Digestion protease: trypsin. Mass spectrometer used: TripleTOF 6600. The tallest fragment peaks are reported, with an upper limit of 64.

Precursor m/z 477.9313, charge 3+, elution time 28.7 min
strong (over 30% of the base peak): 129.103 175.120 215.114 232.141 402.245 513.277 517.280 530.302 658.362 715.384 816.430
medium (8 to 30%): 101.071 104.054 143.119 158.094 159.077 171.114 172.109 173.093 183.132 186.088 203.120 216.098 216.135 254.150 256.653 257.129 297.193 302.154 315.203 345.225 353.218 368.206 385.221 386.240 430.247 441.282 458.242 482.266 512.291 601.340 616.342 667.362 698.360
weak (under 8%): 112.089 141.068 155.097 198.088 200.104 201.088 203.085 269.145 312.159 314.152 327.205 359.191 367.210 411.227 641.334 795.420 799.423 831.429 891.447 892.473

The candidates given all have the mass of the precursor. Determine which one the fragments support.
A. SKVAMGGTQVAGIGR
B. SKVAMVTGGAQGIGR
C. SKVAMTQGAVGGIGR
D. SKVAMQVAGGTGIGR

Option B. Looking at matched b and y ions, we get 8 for A, 15 for B, 8 for C and 8 for D.

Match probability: 0.99
Explained peaks:
175.120 → y1 +R
232.141 → y2 +G
345.225 → y3 +I
402.245 → y4 +G
530.302 → y5 +Q
601.340 → y6 +A
658.362 → y7 +G
715.384 → y8 +G
816.430 → y9 +T
216.135 → b2 +SK
315.203 → b3 +V
386.240 → b4 +A
517.280 → b5 +M
616.342 → b6 +V
831.429 → b9 +TGG
158.094 → y1-17
215.114 → y2-17
385.221 → y4-17
513.277 → y5-17
641.334 → y7-17
698.360 → y8-17
297.193 → b3-18
143.119 → int VA-28
159.077 → int TG
171.114 → int VA
172.109 → int AQ-28
186.088 → int QG
198.088 → int TGG-18
200.104 → int AQ
203.085 → int AM
216.098 → int TGG
302.154 → int VAM
430.247 → int KVAM
101.071 → Q immonium
104.054 → M immonium